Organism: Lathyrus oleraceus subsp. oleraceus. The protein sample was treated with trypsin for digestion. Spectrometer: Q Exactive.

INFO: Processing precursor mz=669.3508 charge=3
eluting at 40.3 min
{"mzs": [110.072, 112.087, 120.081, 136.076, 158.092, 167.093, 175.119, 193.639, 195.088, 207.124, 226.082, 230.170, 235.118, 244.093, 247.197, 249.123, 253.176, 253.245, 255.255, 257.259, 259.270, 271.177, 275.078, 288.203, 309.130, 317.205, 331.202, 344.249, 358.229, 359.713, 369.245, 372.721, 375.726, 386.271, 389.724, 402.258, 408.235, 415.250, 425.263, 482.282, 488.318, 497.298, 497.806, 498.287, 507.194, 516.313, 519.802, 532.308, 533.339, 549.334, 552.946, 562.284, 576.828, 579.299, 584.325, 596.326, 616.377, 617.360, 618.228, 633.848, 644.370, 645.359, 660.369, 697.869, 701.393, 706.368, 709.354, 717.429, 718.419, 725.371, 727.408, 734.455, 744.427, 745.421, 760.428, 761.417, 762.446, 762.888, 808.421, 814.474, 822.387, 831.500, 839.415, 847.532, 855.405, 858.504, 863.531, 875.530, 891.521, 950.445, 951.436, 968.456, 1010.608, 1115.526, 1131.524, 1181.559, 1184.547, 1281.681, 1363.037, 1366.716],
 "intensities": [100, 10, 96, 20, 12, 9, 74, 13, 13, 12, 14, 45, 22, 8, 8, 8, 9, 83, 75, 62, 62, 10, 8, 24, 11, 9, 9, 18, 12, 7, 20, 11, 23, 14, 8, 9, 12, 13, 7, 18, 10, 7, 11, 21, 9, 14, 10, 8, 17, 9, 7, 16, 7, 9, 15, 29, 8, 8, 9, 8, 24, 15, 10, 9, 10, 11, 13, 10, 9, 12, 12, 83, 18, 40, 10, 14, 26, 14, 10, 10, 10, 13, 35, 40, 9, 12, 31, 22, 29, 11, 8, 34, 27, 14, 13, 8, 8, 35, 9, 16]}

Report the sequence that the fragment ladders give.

In neutral form, the 3+ precursor at m/z 669.3508 has a mass of 2005.031 Da.

y ladder (C-terminus first), start = water + proton (19.018):
y1 175.119: +156.101 = R
y2 288.203: +113.084 = L/I
y3 425.263: +137.060 = H
y4 482.282: +57.019 = G
y5 596.326: +114.044 = N
y6 725.371: +129.045 = E
y7 839.415: +114.044 = N
y8 968.456: +129.041 = E
y9 1131.524: +163.068 = Y
MH+ - last y ion: 874.51 = residues not identified by this step

b ions read from the N-terminal end; the starting point is a proton (1.007):
b1 386.271: +385.264 = R with the terminal +229.16
b2 533.339: +147.068 = F
b4 762.446: +229.107 = a gap that could be Q + T
b5 875.530: +113.084 = L/I
b(n) 1281.681: +406.151 = residues not identified by this step

These steps get as far as (+229.16)-RF{229.107}LYENENGHLR, leaving the gaps open. L = Leu or Ile.

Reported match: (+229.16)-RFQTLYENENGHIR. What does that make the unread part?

- QT: calculated 229.106, observed 229.107
Its calculated mass is 2005.033 Da, and the precursor gives 2005.031.

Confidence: high, 99%
Explained peaks: 110.072 [H immonium], 112.087 [R-NH3 immonium], 120.081 [F immonium], 136.076 [Y immonium], 158.092 [y1-NH3], 167.093 [int GH-CO], 175.119 [y1], 193.639 [b1 2+], 195.088 [int GH], 226.082 [int EN-H2O], 230.170 [cleaved tag], 244.093 [int EN], 271.177 [y2-NH3], 288.203 [y2], 309.130 [int NGH], 331.202 [b3 2+], 372.721 [b4-H2O 2+], 386.271 [b1], 408.235 [y3-NH3], 425.263 [y3], 482.282 [y4], 516.313 [b2-NH3], 519.802 [b6 2+], 533.339 [b2], 579.299 [y5-NH3], 584.325 [b7 2+], 596.326 [y5], 644.370 [b3-NH3], 725.371 [y6], 734.455 [a4], 745.421 [b4-NH3], 762.446 [b4], 762.888 [b10 2+], 822.387 [y7-NH3], 839.415 [y7], 847.532 [a5], 858.504 [b5-NH3], 875.530 [b5], 950.445 [y8-H2O], 951.436 [y8-NH3], 968.456 [y8], 1131.524 [y9], 1281.681 [b8]